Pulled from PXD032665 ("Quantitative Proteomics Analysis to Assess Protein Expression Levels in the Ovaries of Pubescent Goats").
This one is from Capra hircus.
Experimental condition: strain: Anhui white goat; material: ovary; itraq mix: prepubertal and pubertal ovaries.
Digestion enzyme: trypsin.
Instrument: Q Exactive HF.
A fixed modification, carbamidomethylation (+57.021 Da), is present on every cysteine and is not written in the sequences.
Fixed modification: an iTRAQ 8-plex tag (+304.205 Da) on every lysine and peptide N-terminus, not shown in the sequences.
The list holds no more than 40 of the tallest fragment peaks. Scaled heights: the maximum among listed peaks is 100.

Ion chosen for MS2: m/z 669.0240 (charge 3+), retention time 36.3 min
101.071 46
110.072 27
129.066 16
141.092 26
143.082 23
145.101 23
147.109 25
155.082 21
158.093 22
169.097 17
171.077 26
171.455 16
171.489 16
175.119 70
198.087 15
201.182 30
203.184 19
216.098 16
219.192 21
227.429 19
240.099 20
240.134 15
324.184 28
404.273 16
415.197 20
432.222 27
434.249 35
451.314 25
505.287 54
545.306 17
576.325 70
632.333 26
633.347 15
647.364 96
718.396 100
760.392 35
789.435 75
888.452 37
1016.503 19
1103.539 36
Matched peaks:
y1 +R 175.12
y3 +QE 432.22
y4 +L 545.31
y5 +S 632.33
y6 +Q 760.39
y7 +Q 888.45
y8 +Q 1016.50
y9 +S 1103.54
b1 +E 434.25
b2 +A 505.29
b3 +A 576.33
b4 +A 647.36
b5 +A 718.40
b6 +A 789.44
y1-NH3 158.09
y3-NH3 415.20
internal AA 143.08
internal SQ-H2O 198.09
internal SQ 216.10
imm Q 101.07
Candidate: EAAAAALSQQQSLQER (near certain)
Mods: only the fixed ones
Molecular formula: C76[13C]7H141N26[15N]O30
Intensity explained: 67%
Bond coverage: 14 of 15
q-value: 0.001
Observed mass: 2004.050 Da
Order taken from the database: Q14-E15